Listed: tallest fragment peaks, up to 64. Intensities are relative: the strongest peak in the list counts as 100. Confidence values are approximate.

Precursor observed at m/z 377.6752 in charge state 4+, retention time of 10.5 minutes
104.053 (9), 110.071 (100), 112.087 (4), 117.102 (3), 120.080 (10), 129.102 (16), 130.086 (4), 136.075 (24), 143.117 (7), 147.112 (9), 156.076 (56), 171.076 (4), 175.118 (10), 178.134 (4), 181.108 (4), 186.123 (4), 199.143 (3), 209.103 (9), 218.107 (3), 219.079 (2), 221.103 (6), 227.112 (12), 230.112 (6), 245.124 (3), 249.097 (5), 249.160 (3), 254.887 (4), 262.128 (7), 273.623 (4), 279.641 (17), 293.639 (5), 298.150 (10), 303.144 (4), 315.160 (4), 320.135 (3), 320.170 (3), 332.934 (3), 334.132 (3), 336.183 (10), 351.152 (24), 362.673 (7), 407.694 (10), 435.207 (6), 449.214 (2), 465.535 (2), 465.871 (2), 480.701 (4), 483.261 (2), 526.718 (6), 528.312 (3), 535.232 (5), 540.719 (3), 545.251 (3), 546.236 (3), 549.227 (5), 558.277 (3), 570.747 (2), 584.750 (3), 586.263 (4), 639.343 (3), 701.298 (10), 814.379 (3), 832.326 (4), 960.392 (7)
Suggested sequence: LYREHDMQHAAH (confident)
Mods: none
Molecular formula: C64H94N22O19S
Precursor mass error: -4.6 ppm
Explained intensity: 51%
Cleavages seen: 6 of 11
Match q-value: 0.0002
Source protein: DUF465 domain-containing protein (NITMOv2_1470, A0A0K2GBD3)
Residues: 69-80
Residues whose order the peaks leave open: Y2-D6, M7-Q8
Fragment ions: immonium M (104.053), immonium H (110.071), immonium R-NH3 (112.087), immonium Y (136.075), y1 (156.076), y2-H2O (209.103), y4 2+ (218.107), y2 (227.112), a2 (249.160), y5-NH3 2+ (273.623), y3 (298.150), YR internal (320.170), b6 2+ (407.694), y4 (435.207), YRE internal (449.214), y11 3+ (465.535), y11 3+ isotope (465.871), y5-NH3 (546.236), b6 (814.379)

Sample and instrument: Organism(s): Nitrospira moscoviensis. The sample: run type: fraction series; strain: M-1; genome: NZ_CP011801.1; material: cells; medium: NOB mineral salts medium with nitrite; setting: membrane bioreactor, steady state; extract: soluble protein fraction, high pH reversed-phase fractionated; fraction: high pH fraction 3. enzyme=trypsin. The experiment used Q Exactive as its mass spectrometer.